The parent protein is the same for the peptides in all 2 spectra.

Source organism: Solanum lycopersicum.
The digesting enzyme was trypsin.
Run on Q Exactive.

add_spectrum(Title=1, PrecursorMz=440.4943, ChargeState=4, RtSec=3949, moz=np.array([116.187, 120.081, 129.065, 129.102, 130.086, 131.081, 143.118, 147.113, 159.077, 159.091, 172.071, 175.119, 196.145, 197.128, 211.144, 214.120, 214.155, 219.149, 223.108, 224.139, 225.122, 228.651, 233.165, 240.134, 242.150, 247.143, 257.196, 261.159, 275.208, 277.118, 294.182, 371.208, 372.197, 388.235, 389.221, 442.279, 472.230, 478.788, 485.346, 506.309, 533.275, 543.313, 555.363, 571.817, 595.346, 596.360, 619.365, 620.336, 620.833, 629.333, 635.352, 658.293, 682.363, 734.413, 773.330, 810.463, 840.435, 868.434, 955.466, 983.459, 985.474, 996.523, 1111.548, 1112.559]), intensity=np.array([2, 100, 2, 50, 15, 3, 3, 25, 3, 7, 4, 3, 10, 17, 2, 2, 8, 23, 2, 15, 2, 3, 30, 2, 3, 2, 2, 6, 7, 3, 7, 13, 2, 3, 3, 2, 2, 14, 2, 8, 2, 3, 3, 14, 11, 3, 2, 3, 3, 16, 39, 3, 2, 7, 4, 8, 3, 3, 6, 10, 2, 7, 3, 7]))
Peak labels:
imm. F: 120.08
y1-H2O: 129.10
y1-NH3: 130.09
y1: 147.11
imm. W: 159.09
PL internal: 211.14
a2: 214.16
b2-H2O: 224.14
b2-NH3: 225.12
LF-CO internal: 233.17
b2: 242.15
y2-H2O: 257.20
LF internal: 261.16
y2: 275.21
b3-H2O: 371.21
b3-NH3: 372.20
b3: 389.22
EWR internal: 472.23
y7 2+: 478.79
y4: 485.35
y8 2+: 543.31
y9 2+: 571.82
y10-H2O 2+: 620.34
y10-H2O 2+ isotope: 620.83
y10 2+: 629.33
Interpretation: QLFIDGEWREPLKK [0.99]

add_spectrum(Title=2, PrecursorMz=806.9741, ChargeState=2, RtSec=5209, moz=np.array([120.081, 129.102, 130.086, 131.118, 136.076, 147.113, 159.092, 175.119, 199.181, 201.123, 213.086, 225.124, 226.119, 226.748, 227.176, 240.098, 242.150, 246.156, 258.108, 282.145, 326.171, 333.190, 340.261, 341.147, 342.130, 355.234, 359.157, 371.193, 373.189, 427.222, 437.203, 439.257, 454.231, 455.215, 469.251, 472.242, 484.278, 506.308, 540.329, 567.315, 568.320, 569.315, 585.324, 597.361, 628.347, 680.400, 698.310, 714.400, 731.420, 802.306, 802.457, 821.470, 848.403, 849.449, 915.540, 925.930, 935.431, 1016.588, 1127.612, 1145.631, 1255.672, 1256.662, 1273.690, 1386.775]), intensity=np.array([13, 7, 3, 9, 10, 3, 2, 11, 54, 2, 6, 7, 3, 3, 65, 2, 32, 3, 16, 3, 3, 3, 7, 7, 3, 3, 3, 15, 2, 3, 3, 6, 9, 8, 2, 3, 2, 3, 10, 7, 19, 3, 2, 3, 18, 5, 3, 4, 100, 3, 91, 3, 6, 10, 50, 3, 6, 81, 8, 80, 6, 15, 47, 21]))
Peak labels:
imm. F: 120.08
y1: 175.12
a2: 199.18
PQ internal: 226.12
b2: 227.18
QE-H2O internal: 240.10
IQ internal: 242.15
y2: 246.16
QE internal: 258.11
b3: 340.26
QET-H2O internal: 341.15
IIQ internal: 355.23
QET internal: 359.16
IQE internal: 371.19
PQF internal: 373.19
IQET internal: 472.24
IIQE internal: 484.28
y4: 506.31
b5: 597.36
y11-H2O 2+: 628.35
b6-H2O: 680.40
y6-NH3: 714.40
y6: 731.42
y7: 802.46
y8: 915.54
y9: 1016.59
y10-H2O: 1127.61
y10: 1145.63
y11-H2O: 1255.67
y11-NH3: 1256.66
y11: 1273.69
y12: 1386.78
Interpretation: LIIQETIAPQFLAR [0.99]

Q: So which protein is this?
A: Aminoaldehyde dehydrogenase 2 (AMADH2, B6ECN9).

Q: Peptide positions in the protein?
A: QLFIDGEWREPLKK (12-25), LIIQETIAPQFLAR (301-314).

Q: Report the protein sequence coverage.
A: 28 of 505 residues covered (6%).